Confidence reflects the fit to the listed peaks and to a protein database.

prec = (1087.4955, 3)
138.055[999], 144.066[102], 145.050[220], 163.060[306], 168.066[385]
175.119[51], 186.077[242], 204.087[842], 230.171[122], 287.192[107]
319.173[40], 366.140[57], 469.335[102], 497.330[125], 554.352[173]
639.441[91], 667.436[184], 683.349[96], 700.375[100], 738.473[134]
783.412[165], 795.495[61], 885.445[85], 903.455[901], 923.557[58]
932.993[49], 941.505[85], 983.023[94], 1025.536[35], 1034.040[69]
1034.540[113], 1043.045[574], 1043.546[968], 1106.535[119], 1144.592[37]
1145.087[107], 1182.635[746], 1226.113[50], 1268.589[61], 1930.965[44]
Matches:
1. (+229.16)-GPIGLAGQSGDPGLN(+1378.48)GSR: 90%
Modifications: a TMT 6/10/11-plex tag on the N-terminus and an N-glycan of composition HexNAc2Hex6 on N15 | Molecular formula: C128[13C]4H219N26[15N]O67 | Calculated mass: 3259.4664 Da | Share of listed intensity explained: 73% | Precursor neutral mass: 3259.465 Da | Order not fixed by the main ion series: P2-I3, S9-D11, P12-N15, G16-S17
Identified fragments: 138.055 -> HexNAc fragment oxonium | 144.066 -> HexNAc fragment oxonium | 168.066 -> HexNAc-2H2O oxonium | 175.119 -> y1+ | 186.077 -> HexNAc-H2O oxonium | 204.087 -> HexNAc oxonium | 230.171 -> whole tag | 287.192 -> b1+ | 319.173 -> y3+ | 366.140 -> HexHexNAc oxonium | 469.335 -> a3+ | 497.330 -> b3+ | 554.352 -> b4+ | 639.441 -> a5+ | 667.436 -> b5+ | 683.349 -> y7-NH3+ | 700.375 -> y7+ | 738.473 -> b6+ | 795.495 -> b7+ | 923.557 -> b8+ | 941.505 -> Y0++ | 1043.045 -> Y1++ | 1043.546 -> Y1++ isotope | 1144.592 -> Y2++ | 1182.635 -> b11+

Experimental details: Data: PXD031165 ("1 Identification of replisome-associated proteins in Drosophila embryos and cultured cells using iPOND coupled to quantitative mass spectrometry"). The sample under study is from Drosophila melanogaster. Sample conditions: extract: iPOND streptavidin pull-down of EdU-labelled nascent chromatin; multiplexed conditions: EdU pulse and thymidine chase replicates. Peptides were produced with trypsin as the protease. Ion dissociation was performed by HCD.